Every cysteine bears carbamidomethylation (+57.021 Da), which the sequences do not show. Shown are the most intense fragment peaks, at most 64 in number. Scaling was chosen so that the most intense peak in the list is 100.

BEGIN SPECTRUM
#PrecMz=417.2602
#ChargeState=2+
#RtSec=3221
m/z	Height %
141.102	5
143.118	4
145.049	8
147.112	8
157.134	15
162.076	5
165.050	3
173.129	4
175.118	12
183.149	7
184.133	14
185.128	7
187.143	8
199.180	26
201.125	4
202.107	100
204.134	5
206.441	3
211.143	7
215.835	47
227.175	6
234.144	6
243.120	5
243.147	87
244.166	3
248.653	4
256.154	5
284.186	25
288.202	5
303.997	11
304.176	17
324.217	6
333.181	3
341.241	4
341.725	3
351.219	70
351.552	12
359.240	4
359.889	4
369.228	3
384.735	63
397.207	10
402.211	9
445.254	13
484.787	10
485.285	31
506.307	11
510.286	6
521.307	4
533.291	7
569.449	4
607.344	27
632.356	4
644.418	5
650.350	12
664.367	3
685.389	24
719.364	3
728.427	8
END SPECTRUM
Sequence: LIPLYSK
Probability correct: 0.80
Neutral mass: 832.506 Da
Assigned peaks:
- 147.112: y1 +K
- 234.144: y2 +S
- 397.207: y3 +Y
- 510.286: y4 +L
- 607.344: y5 +P
- 304.176: y5++
- 227.175: b2 +LI
- 199.180: a2

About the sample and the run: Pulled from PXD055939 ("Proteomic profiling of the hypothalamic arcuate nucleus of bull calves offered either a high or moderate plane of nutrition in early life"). The biological source of the sample is Bos taurus. Conditions of this sample: material: hypothalamic arcuate nucleus. The proteins underwent trypsin digestion. For these measurements the instrument was Q Exactive HF and fragmentation was done by HCD.